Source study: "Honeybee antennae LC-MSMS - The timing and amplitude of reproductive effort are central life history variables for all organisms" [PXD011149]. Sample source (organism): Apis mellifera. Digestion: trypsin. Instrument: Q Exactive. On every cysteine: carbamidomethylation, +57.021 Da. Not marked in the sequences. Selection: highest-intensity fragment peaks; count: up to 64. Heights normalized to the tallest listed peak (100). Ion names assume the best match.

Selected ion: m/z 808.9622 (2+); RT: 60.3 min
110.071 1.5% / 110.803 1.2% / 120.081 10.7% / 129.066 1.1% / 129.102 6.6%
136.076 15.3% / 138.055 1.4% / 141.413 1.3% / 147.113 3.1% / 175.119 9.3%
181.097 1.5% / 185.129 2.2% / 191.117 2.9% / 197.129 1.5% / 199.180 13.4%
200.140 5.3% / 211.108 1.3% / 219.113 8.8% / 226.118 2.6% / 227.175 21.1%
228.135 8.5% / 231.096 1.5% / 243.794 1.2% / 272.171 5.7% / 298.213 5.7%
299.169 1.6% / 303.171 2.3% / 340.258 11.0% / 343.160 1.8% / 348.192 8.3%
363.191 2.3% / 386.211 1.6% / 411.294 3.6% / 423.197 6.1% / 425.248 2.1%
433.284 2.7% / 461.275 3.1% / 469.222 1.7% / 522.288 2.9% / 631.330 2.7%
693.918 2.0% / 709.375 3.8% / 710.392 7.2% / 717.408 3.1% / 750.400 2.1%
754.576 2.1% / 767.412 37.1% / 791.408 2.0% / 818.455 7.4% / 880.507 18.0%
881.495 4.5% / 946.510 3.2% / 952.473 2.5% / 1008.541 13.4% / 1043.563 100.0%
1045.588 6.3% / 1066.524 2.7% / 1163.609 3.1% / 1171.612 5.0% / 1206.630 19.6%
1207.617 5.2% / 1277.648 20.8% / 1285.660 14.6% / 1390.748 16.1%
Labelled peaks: y1 175.12; y6 717.41; y7 818.46; y8 946.51; y9 1043.56; y9^2 522.29; y10 1206.63; y11 1277.65; y12 1390.75; b2 227.18; b3 340.26; b4 411.29; a2 199.18; int LA 185.13; int PQ 226.12; int ILA 298.21; int LAY 348.19; int ILAY 461.28; Imm-Y 136.08
Peptide: IILAYPQTCAVLVR
Match confidence: 99%
PTMs: only the fixed ones
Formula: C74H125N19O19S
Calculated mass: 1615.9120 Da
Bonds covered: 8 of 13
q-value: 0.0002
Source protein: Probable methylthioribulose-1-phosphate dehydratase (LOC552014, A0A7M7R8V7)
Location: 169-182
Neutral mass: 1615.910 Da
Apparently also in the isolation window: FAINYQLGPNLNPR, 2+, precursor 808.93. Ions: b2 219.11; y2 272.17; y3 386.21; y6 710.39; y7 767.41; y11 1285.66